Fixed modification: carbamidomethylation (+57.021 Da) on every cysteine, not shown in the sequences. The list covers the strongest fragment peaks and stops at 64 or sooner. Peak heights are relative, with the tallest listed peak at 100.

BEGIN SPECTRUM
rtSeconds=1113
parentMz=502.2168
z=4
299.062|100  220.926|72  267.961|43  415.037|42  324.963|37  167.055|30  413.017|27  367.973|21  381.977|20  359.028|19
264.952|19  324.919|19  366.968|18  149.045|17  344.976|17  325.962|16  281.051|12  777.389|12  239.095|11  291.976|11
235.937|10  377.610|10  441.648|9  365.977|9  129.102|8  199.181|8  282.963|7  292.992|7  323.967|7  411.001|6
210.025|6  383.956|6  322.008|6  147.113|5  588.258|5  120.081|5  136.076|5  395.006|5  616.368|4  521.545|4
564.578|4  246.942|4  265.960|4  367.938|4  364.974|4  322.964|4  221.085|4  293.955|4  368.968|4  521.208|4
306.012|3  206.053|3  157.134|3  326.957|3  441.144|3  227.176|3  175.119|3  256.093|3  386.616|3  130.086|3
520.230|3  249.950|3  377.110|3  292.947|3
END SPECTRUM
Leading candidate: no reliable match

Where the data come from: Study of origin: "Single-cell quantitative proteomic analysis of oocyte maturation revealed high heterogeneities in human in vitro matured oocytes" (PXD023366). The sample derives from Homo sapiens. Sample details: material: oocyte (single cell); time: metaphase II; treatment: in vitro maturation. The digesting enzyme was trypsin. Recorded with HCD fragmentation (instrument: Q Exactive HF).